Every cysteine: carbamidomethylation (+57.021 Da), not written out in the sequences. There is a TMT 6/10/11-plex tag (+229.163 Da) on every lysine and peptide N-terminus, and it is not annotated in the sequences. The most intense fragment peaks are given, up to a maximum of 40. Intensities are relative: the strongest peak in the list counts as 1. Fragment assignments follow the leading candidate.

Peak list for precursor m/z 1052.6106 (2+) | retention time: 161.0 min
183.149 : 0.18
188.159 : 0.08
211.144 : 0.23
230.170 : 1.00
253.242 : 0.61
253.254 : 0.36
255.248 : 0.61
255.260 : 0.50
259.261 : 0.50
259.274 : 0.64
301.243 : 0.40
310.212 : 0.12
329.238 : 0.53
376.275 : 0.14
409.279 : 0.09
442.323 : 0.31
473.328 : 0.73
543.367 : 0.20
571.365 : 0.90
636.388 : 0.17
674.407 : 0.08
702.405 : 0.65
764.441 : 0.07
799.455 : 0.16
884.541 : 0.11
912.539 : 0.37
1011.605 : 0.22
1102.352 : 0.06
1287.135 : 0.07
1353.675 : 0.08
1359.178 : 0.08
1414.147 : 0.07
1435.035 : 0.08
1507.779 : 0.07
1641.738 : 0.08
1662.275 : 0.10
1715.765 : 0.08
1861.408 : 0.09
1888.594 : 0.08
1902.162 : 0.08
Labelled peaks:
m/z 376.275: y1
m/z 473.328: y2
m/z 636.388: y3
m/z 764.441: y4
m/z 329.238: b1
m/z 442.323: b2
m/z 571.365: b3
m/z 702.405: b4
m/z 799.455: b5
m/z 912.539: b6
m/z 1011.605: b7
m/z 301.243: a1
m/z 543.367: a3
m/z 674.407: a4
m/z 884.541: a6
m/z 183.149: PI-CO internal
m/z 211.144: PI internal
m/z 310.212: PIV internal
m/z 409.279: PIVV internal
m/z 230.170: tag ion
Ranking:
#1 VLEMPIVVTEQYPK	0.99
PTMs: only the fixed ones; Formula: C92[13C]8H164N18[15N]2O26S; Calculated mass: 2103.2055 Da; Precursor error: +0.5 ppm; Neutral mass: 2103.207 Da

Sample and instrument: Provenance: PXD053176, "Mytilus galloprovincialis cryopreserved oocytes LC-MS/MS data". Biological source: Mytilus galloprovincialis. The digesting enzyme was trypsin. The instrument in this experiment was LTQ Orbitrap Elite.